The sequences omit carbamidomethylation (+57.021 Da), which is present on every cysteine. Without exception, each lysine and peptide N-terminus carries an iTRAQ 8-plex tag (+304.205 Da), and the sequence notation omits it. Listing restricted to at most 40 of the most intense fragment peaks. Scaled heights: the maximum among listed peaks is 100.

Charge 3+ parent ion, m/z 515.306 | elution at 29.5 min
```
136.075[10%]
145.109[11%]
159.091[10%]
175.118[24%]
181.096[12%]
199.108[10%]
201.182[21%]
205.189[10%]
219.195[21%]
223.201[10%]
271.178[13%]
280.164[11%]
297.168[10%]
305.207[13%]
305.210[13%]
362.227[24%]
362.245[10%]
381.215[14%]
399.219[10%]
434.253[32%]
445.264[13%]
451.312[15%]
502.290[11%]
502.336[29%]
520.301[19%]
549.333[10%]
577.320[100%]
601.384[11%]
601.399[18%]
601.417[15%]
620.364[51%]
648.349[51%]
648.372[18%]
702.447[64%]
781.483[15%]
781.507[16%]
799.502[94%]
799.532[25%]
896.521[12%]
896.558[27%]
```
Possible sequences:
* GTGGAPPTVTLLR	99%
Theoretical neutral mass: 1542.9036 Da | Organism: Felis catus | Order taken from the database: T2-G3, T10-L12
Peak assignments:
```
136.075[10%] n/a
145.109[11%] n/a
159.091[10%] n/a
175.118[24%] y1
181.096[12%] int PT-H2O
199.108[10%] int PT
201.182[21%] n/a
205.189[10%] n/a
219.195[21%] n/a
223.201[10%] n/a
271.178[13%] y2-NH3
280.164[11%] n/a
297.168[10%] n/a
305.207[13%] n/a
305.210[13%] cleaved tag
362.227[24%] b1
362.245[10%] n/a
381.215[14%] n/a
399.219[10%] n/a
434.253[32%] n/a
445.264[13%] b2-H2O
451.312[15%] n/a
502.290[11%] b3-H2O
502.336[29%] y4
520.301[19%] b3
549.333[10%] n/a
577.320[100%] b4
601.384[11%] n/a
601.399[18%] y5
601.417[15%] n/a
620.364[51%] a5
648.349[51%] n/a
648.372[18%] b5
702.447[64%] y6
781.483[15%] y7-H2O
781.507[16%] n/a
799.502[94%] y7
799.532[25%] n/a
896.521[12%] n/a
896.558[27%] y8
```

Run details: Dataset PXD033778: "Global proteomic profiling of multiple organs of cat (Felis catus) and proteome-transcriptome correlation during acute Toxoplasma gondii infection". Source organism: Felis catus. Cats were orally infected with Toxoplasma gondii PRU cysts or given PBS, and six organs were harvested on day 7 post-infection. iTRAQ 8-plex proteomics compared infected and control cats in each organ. Tissue lysed in urea/thiourea, trypsin digestion, 8-plex iTRAQ labelling, SCX into 20 fractions, nanoLC on C18, TripleTOF 5600 data-dependent acquisition. Sample conditions: time: 7 days post-infection. Digestion was done with trypsin. Recorded on TripleTOF 5600.